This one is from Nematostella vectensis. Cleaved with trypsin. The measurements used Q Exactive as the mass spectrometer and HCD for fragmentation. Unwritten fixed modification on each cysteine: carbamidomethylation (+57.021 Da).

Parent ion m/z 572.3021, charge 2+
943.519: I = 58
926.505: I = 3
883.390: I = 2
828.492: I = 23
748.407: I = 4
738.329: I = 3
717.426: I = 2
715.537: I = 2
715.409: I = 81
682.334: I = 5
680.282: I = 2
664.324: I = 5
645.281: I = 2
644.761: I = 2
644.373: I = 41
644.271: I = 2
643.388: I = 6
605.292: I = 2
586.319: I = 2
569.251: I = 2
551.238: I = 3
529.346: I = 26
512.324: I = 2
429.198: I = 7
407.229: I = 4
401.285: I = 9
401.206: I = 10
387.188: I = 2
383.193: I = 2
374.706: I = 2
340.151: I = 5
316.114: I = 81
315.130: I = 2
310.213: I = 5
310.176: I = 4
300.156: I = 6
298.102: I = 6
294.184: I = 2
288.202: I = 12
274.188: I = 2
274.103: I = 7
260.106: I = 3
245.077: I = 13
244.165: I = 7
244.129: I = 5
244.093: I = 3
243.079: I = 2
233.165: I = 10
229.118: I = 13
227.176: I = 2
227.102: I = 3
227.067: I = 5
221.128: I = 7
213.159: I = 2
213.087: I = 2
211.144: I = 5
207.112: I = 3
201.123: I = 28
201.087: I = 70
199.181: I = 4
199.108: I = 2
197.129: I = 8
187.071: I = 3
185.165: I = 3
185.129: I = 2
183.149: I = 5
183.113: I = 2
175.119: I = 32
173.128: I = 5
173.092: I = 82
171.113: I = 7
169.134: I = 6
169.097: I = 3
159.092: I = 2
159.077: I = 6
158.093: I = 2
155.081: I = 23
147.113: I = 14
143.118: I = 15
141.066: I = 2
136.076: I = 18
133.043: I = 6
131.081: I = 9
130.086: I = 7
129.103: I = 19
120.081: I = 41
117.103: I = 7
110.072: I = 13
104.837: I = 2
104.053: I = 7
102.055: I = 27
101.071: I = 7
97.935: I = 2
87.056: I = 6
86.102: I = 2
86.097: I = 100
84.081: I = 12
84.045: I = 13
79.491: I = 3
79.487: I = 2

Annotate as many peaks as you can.
175.119 → y1
288.202 → y2
401.285 → y3
529.346 → y4
644.373 → y5
715.409 → y6
828.492 → y7
943.519 → y8
201.087 → b2
316.114 → b3
429.198 → b4
158.093 → y1-NH3
512.324 → y4-NH3
298.102 → b3-H2O
173.092 → a2
401.206 → a4
159.077 → internal-AD-CO
185.129 → internal-LA
187.071 → internal-AD
199.181 → internal-IL-CO
201.123 → internal-DL-CO
227.067 → internal-ED-H2O
227.176 → internal-IL
229.118 → internal-DL
244.093 → internal-DQ
245.077 → internal-ED
300.156 → internal-DLA
315.130 → internal-ADQ
84.045 → E-H2O immonium
86.097 → L/I immonium
101.071 → Q immonium
102.055 → E immonium

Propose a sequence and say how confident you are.
AEDLADQILR
Estimated probability: 99%

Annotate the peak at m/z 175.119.
That peak, m/z 175.119, is y1: the last residue (R), charge 1+.